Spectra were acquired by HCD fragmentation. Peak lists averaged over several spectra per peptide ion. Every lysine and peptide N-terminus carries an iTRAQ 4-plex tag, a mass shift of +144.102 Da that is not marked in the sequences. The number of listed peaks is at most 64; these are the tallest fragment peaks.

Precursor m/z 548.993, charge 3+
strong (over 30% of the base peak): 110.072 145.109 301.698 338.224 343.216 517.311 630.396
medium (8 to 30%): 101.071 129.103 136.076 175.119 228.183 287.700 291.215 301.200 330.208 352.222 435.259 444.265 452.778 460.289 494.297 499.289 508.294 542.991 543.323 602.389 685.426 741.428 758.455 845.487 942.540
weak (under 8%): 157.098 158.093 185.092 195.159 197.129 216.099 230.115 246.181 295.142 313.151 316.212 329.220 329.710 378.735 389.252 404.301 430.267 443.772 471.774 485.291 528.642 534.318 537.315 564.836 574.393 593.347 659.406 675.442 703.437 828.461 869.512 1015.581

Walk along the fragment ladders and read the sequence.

Precursor (3+) at m/z 548.993: neutral mass 1643.957 Da.

y series, read from the C-terminus, beginning at water plus a proton (19.018):
y1 175.119: +156.101 = R
y3 389.252: +214.133 = possibly L/I + T (order not shown)
y4 460.289: +71.037 = A
y5 517.311: +57.022 = G
y6 630.396: +113.085 = L/I
y7 758.455: +128.059 = Q
y8 845.487: +87.032 = S
y9 942.540: +97.053 = P
What is left from the last y ion to MH+: 702.42 = unidentified residues

We read the b series from the N-terminus, starting from a proton (1.007):
b? 602.389: +601.382 = unidentified residues
b? 703.437: +101.048 = T
b? 1015.581: +312.144 = unidentified residues

Together the steps give <601.382>TPSQLGA<214.133>R, with each open stretch written as its mass. I and L are not distinguished.

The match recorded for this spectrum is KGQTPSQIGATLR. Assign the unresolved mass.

601.382: [+144.1021]-K[+144.1021]GQ, 601.379 by calculation
214.133: TL, 214.132 by calculation
Calculated mass 1643.956 Da; observed 1643.957 Da.

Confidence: 0.99
Peak labels:
  175.12 y1
  389.25 y3
  460.29 y4
  517.31 y5
  630.40 y6
  758.46 y7
  845.49 y8
  942.54 y9
  471.77 y9²⁺
  602.39 b3
  301.70 b3²⁺
  703.44 b4
  352.22 b4²⁺
  444.27 b6²⁺
  1015.58 b7
  508.29 b7²⁺
  564.84 b8²⁺
  593.35 b9²⁺
  158.09 y1-NH3
  741.43 y7-NH3
  828.46 y8-NH3
  685.43 b4-H2O
  343.22 b4-H2O²⁺
  869.51 b6-H2O
  435.26 b6-H2O²⁺
  574.39 a3
  675.44 a4
  542.99 prec-H2O³⁺
  543.32 prec-NH3³⁺
  157.10 internal PS-CO
  185.09 internal PS
  216.10 internal SQ
  230.12 internal QT
  295.14 internal PSQ-H2O
  313.15 internal PSQ
  101.07 Q immonium
  145.11 tag ion